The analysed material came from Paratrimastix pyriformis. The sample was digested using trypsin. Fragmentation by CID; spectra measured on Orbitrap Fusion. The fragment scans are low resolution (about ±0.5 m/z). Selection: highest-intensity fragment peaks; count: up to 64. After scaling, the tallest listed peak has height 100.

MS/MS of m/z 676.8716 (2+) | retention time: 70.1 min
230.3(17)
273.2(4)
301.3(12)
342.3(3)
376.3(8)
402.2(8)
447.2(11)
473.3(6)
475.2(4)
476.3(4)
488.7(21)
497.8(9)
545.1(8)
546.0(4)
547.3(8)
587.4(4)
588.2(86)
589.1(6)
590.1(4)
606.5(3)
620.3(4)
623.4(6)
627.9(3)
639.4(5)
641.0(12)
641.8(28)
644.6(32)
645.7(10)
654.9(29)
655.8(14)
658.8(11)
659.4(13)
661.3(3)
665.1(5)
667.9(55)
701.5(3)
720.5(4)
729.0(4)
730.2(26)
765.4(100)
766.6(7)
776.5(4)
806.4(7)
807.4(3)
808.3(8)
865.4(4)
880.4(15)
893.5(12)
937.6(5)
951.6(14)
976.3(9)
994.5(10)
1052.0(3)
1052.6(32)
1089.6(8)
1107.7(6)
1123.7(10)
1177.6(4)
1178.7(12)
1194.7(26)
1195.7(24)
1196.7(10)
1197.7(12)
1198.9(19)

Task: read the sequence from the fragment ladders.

The 2+ precursor ion, m/z 676.8716, has neutral mass 1351.729 Da.

y series (read from the C-terminus; start 19.018, water plus a proton):
y(n) 623.4: +604.4 = an unread stretch
y(n) 765.4: +142.0 = perhaps A + A
y(n) 880.4: +115.0 = D
y(n) 951.6: +71.2 = A
y(n) 1052.6: +101.0 = T
Difference between MH+ and the last y ion: 300.1 = A with the terminal +229.16

b series, reading in from the N-terminus, initial value a proton (1.007):
b1 301.3: +300.3 = A with the terminal +229.16
b2 402.2: +100.9 = T
b3 473.3: +71.1 = A
b4 588.2: +114.9 = D
b5 659.4: +71.2 = A
b7 893.5: +234.1 = a gap that could be A + Y, or F + S, or H + P, or M(+15.99) + S
b8 994.5: +101.0 = T
b9 1107.7: +113.2 = L/I
b10 1178.7: +71.0 = A
Delta mass, final b ion to full peptide (MH+ minus water): 156.0 = R

The complement of y 623.4 lies 70.9 from b 659.4: A
The complement of y 623.4 lies 163.2 from b 893.5: Y

The matched peptide reads (tmt)-ATADAAYTIAR and has a calculated mass of 1351.730 Da. Telling L from I takes more than these masses.

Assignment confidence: confident
Peak assignments: [(273.2, "a_1"), (301.3, "b_1"), (342.3, "y_3-NH3"), (402.2, "b_2"), (473.3, "b_3"), (588.2, "b_4"), (589.1, "b_4 M+1"), (623.4, "y_5"), (659.4, "b_5"), (667.9, "parent-H2O++"), (765.4, "y_7"), (880.4, "y_8"), (893.5, "b_7"), (951.6, "y_9"), (994.5, "b_8"), (1052.6, "y_10"), (1089.6, "b_9-H2O"), (1107.7, "b_9"), (1178.7, "b_10")]